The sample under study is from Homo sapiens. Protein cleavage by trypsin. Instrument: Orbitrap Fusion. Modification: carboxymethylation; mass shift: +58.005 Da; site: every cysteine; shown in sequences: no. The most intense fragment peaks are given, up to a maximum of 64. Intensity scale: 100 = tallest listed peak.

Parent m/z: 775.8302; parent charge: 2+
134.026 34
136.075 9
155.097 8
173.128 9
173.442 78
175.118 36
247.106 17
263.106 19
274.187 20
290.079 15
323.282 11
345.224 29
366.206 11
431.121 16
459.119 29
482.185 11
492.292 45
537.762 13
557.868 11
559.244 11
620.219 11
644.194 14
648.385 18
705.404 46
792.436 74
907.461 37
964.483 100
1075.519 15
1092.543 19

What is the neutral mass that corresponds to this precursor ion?
Take the m/z, subtract 1.00728, multiply what remains by 2, and you get 1549.646 Da.

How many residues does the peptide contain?
The peptide has 15 residues.

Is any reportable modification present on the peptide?
Yes, namely cyclisation to pyroglutamate on the N-terminus.

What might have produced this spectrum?
[-17.0265]-QDACQGDSGGVFAVR - 99%

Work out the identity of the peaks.
964.483 -> y10, 792.436 -> y8, 705.404 -> y7, 492.292 -> y4, 907.461 -> y9, 175.118 -> y1, 459.119 -> b4, 345.224 -> y3, 274.187 -> y2, 1092.543 -> y11, 648.385 -> y6, 431.121 -> a4, 1075.519 -> y11-NH3, 290.079 -> internal CQ, 644.194 -> b6

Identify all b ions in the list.
b4 and b6.

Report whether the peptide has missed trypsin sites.
Zero.